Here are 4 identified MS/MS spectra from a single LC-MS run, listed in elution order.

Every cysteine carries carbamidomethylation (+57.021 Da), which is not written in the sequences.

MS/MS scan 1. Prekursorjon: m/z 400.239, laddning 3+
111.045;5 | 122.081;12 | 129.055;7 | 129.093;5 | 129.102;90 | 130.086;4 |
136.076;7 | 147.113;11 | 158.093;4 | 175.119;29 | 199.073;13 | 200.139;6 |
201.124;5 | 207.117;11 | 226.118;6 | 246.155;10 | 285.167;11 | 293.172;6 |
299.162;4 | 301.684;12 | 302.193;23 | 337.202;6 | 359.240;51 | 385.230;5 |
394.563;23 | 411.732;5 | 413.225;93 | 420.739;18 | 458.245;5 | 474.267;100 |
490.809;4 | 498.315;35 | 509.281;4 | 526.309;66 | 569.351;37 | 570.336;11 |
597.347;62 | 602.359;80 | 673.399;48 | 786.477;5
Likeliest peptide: RGAQLAKDIAR 99%
Bonds covered: 8 of 10 | Protein: U2 small nuclear ribonucleoprotein A' (SNRPA1, P09661) | Location: 166-176
Peak labels:
mz,ion
474.267,y(4)
413.225,b(4)
602.359,y(5)
526.309,b(5)
597.347,b(6)
359.240,y(3)
673.399,y(6)
569.351,a(6)
498.315,a(5)
175.119,y(1)
394.563,p-NH3+++
420.739,b(8)++
301.684,y(5)++
207.117,b(4)++
285.167,b(3)
246.155,y(2)
293.172,y(5)-NH3++
337.202,y(6)++
200.139,internal AK
411.732,b(8)-H2O++
786.477,y(7)
385.230,y(7)-NH3++
158.093,y(1)-NH3
509.281,b(5)-NH3

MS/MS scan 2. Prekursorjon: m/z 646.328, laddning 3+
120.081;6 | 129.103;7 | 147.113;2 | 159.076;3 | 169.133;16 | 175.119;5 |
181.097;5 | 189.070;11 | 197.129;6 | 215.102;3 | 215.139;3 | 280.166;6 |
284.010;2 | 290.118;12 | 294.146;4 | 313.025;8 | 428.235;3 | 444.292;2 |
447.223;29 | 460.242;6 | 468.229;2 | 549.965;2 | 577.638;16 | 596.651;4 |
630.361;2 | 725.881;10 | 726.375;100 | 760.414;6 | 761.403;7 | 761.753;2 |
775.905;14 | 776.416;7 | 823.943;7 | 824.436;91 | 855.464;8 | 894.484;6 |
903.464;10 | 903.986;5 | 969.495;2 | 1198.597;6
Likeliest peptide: MGTPVPRPPQDMGQ(+0.98)IGVR 85% or MGTPVPRPPQ(+0.98)DMGQIGVR 15%
Bonds covered: 10 of 17 | Protein: Splicing factor 3B subunit 2 (SF3B2, Q13435) | Location: 199-216
Peak labels (first sequence):
mz,ion
726.375,y(13)++
824.436,y(15)++
169.133,internal PV-CO
775.905,y(14)++
290.118,b(3)
189.070,b(2)
903.464,y(17)++
761.403,y(7)
197.129,internal PV
1198.597,y(11)
175.119,y(1)
159.076,internal GT
468.229,b(5)-H2O
630.361,y(6)
444.292,y(4)

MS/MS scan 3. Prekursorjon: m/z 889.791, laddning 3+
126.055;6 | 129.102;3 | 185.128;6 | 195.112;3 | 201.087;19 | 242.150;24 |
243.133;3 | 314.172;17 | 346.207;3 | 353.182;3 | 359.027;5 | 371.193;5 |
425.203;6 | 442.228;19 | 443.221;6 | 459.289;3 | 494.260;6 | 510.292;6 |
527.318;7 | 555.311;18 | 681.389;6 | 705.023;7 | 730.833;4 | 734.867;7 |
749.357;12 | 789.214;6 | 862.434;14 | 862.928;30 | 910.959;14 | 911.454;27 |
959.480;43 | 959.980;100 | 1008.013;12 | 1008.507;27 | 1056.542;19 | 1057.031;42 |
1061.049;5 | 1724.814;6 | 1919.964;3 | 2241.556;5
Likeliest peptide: AELQLPPPPPPGHYGAWAAQ(+0.98)ELQAK 85% or something else 15%
Bonds covered: 10 of 24 | Protein: Splicing factor 3B subunit 2 (SF3B2, Q13435) | Location: 11-35
Peak labels:
mz,ion
959.980,y(18)++
1057.031,y(20)++
862.928,y(16)++
1008.507,y(19)++
911.454,y(17)++
242.150,internal LQ
442.228,b(4)
201.087,b(2)
555.311,b(5)
314.172,b(3)
527.318,a(5)
425.203,b(4)-NH3
1724.814,y(16)
371.193,internal ELQ
353.182,internal ELQ-H2O
129.102,y(1)-H2O
195.112,internal PP
459.289,y(4)
346.207,y(3)
243.133,internal EL

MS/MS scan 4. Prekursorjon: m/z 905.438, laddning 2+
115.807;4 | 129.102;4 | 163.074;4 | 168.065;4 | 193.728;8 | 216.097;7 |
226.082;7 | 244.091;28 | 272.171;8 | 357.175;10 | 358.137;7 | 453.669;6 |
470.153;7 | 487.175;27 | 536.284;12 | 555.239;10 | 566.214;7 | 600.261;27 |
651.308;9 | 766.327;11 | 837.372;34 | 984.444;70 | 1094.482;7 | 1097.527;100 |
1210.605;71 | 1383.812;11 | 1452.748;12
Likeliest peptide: NENQ(+0.98)LIIFADDTYPR 95%
Bonds covered: 11 of 14 | Protein: Splicing factor 3B subunit 3 (SF3B3, Q15393) | Location: 1017-1031
Peak labels:
mz,ion
1097.527,y(9)
1210.605,y(10)
984.444,y(8)
837.372,y(7)
244.091,b(2)
600.261,b(5)
487.175,b(4)
536.284,y(4)
1452.748,y(12)
766.327,y(6)
357.175,internal NQ(+0.98)L
651.308,y(5)
272.171,y(2)
358.137,b(3)
216.097,a(2)
226.082,b(2)-H2O
470.153,b(4)-NH3

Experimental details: Material from Homo sapiens was analysed. Proteins were proteolysed with trypsin. Fragmentation: HCD.